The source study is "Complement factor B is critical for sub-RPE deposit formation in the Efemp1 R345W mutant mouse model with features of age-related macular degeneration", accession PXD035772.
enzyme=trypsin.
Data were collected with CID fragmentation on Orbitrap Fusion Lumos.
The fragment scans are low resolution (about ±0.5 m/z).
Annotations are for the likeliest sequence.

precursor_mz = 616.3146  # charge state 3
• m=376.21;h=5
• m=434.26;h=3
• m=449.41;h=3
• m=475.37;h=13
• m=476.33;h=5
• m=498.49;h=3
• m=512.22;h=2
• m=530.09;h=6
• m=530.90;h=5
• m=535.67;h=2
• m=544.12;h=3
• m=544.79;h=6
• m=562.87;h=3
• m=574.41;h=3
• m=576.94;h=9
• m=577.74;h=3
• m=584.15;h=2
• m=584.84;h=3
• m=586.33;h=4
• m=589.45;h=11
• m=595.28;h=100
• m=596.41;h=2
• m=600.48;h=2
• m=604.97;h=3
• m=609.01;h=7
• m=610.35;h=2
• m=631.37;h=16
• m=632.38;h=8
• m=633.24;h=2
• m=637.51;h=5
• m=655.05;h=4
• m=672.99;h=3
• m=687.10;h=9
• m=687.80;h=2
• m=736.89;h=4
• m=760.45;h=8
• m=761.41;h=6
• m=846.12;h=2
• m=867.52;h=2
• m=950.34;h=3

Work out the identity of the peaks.
376.21 [y1 +K(+229.16)]; 475.37 [y2 +V]; 574.41 [y3 +V]; 631.37 [y4 +G]; 760.45 [y5 +E]; 449.41 [y6^2 +H]; 586.33 [y8^2 +NC(+57.02)]; 950.34 [b6]; 687.10 [b10^2]; 512.22 [b3-NH3]; 476.33 [y2 iso1]; 632.38 [y4 iso1]

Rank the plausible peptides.
1. (+229.16)-NGQM(+15.99)NC(+57.02)HEGVVK(+229.16) [confident, 99%]